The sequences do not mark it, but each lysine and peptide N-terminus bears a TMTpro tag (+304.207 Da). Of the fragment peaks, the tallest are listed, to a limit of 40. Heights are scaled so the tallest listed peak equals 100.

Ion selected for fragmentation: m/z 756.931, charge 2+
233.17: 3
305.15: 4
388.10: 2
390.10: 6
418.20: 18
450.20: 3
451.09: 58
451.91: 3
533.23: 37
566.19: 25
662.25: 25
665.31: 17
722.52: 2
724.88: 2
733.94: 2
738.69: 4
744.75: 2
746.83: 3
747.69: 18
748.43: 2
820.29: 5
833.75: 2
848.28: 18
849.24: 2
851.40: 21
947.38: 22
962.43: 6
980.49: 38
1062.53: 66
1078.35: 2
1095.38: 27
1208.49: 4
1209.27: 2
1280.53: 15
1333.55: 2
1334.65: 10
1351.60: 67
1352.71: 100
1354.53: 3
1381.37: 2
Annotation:
ion	m/z
y1	451.09
y2	566.19
y3	665.31
y4	851.40
y5	980.49
y6	1095.38
b1	418.20
b2	533.23
b3	662.25
b4	848.28
b5	947.38
b6	1062.53
y5-18	962.43
y6-17	1078.35
a1	390.10
a4	820.29
parent-18^2+	747.69
y1 isotope	451.91
b4 isotope	849.24
Interpretation: LDEWVDK
Reliability: confident
Chemical formula: C57[13C]14H111N11[15N]4O20
Intensity explained: 64%
Cleavages seen: 6 of 6
Protein match: Histone acetyltransferase KAT8 (KAT8, Q9H7Z6)
Residues: 100-106
Order not shown by the fragments: none

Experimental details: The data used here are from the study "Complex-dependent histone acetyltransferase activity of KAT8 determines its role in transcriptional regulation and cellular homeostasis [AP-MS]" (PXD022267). The origin of the sample is Homo sapiens. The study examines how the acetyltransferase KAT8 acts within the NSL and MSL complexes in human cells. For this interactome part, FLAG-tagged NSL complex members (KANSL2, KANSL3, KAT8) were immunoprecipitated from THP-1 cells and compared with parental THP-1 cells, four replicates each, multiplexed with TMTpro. Digested with trypsin. The instrument was Orbitrap Fusion Lumos, and the fragmentation method was CID. Low-resolution MS/MS; allow 0.5 m/z on fragment masses.